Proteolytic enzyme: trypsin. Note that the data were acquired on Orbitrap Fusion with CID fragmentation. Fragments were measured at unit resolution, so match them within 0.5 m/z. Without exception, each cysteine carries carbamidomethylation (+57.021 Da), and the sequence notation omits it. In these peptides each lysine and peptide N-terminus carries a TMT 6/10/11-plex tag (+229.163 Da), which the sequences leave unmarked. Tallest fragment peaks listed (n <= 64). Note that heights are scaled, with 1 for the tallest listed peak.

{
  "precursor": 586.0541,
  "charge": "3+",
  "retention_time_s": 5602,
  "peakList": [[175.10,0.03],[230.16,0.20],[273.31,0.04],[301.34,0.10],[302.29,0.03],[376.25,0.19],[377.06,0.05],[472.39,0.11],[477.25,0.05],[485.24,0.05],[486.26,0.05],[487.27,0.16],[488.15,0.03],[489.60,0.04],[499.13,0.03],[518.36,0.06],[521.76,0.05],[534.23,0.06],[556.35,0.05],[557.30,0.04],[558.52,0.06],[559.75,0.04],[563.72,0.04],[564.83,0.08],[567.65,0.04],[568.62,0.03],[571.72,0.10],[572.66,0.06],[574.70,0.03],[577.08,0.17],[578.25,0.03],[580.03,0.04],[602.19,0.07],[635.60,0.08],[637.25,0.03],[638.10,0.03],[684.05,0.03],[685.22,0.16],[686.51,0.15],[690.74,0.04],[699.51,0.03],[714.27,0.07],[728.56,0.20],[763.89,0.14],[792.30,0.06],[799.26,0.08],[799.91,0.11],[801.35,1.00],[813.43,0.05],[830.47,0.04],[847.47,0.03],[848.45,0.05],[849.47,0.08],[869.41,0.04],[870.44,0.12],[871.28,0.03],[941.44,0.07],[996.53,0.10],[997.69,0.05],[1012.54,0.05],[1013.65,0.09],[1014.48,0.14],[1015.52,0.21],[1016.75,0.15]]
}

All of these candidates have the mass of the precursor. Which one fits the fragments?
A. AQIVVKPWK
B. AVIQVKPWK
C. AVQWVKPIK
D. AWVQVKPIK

Candidate D.

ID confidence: almost certain, 98%
Explained peaks: 376.25 is y1+ | 635.60 is y7++ | 728.56 is y8++ | 301.34 is b1+ | 487.27 is b2+ | 714.27 is b4+ | 813.43 is b5+ | 472.39 is y4++ or y2-NH3+ | 577.08 is b6-H2O++ or y6-H2O++ | 377.06 is y1+ iso1 | 488.15 is b2+ iso1